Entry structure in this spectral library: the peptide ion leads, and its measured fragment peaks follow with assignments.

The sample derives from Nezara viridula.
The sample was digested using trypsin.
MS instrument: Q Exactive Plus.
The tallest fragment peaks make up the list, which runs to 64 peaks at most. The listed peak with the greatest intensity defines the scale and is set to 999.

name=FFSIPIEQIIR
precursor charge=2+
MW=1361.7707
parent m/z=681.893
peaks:
1216.704=10
1068.639=213 (y9)
981.611=34 (y8)
868.522=999 (y7)
851.500=25 (y7-NH3)
771.471=28 (y6)
658.387=43 (y5)
581.325=19 (internal PIEQI)
529.345=40 (y4)
477.248=40 (b4-H2O)
468.246=15 (internal PIEQ)
467.267=24
449.254=52
434.765=106 (y7++)
382.175=204 (b3)
364.164=408 (b3-H2O)
340.185=12 (internal PIE)
330.181=15
295.143=207 (b2)
288.203=14 (y2)
267.148=258 (a2)
235.107=18 (internal FS)
211.144=14 (internal IP)
183.149=24 (internal IP-CO)
175.118=34 (y1)
173.128=40
155.118=21
120.081=313 (imm. F)
Estimated confidence: high, 99%

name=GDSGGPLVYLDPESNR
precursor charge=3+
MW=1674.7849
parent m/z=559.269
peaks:
1092.524=24 (y9)
993.462=105 (y8)
846.402=37 (b9)
830.396=142 (y7)
828.384=61 (b9-H2O)
717.316=261 (y6)
683.332=80 (b8)
665.326=39 (b8-H2O)
602.287=999 (y5)
585.266=71 (y5-NH3)
584.268=64 (b7)
566.256=92 (b7-H2O)
511.286=31
505.235=137 (y4)
487.227=23 (y4-H2O)
424.254=20
412.218=32
394.208=33
392.181=121 (internal YLD)
384.227=32
376.193=163 (y3)
359.163=30 (y6++)
325.184=26 (internal GGPL)
310.212=36 (internal PLV)
301.647=347 (y5++)
299.098=21 (b4-H2O)
297.191=24
277.154=64 (internal YL)
268.165=29 (internal GPL)
263.138=109 (internal VY)
249.159=135 (internal YL-CO)
235.143=32 (internal VY-CO)
229.117=33 (internal LD)
228.170=18
212.103=22 (internal GGP)
211.144=39 (internal PL)
199.143=21
199.107=18
183.148=65 (internal PL-CO)
175.118=90 (y1)
173.055=67 (b2)
159.112=17
159.090=34
158.091=18 (y1-NH3)
147.112=26
145.061=23 (a2)
136.075=496 (imm. Y)
129.102=34
127.050=92
120.080=22
Estimated confidence: high, 99%

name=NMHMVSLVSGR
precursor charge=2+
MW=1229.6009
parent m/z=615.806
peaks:
1047.519=43
1018.487=45
1003.432=115
986.517=120
985.527=290 (y9)
907.469=55
848.461=810 (y8)
835.409=41
757.392=134
735.343=49
717.424=686 (y7)
709.340=41
706.333=48
664.309=47
618.356=480 (y6)
613.260=47 (b5)
607.294=191 (p-NH3++)
598.785=112
598.290=47
564.281=89
563.778=55
558.783=350 (y10++)
558.274=150
553.309=43
550.276=47 (y10-NH3++)
531.323=53 (y5)
514.190=125 (b4)
493.265=900 (y9++)
493.196=41
473.176=131
447.726=56 (b8-H2O++)
414.269=116
383.148=317 (b3)
366.121=50 (b3-NH3)
365.137=267 (b3-H2O)
319.172=56 (y3)
317.219=52
270.120=82
269.107=240 (internal MH)
227.175=56
224.103=53
218.095=113 (a2)
212.102=123
211.143=90
201.087=84
200.139=45
199.180=161
193.109=53
185.127=56
185.091=52
183.148=92
183.076=48
170.092=164
159.077=92
157.133=51
147.112=138
136.075=485
131.081=103
129.102=147
120.081=57
110.071=999 (imm. H)
102.055=50
87.056=54 (a1)
86.097=552 (imm. L/I)
Estimated confidence: high, 99%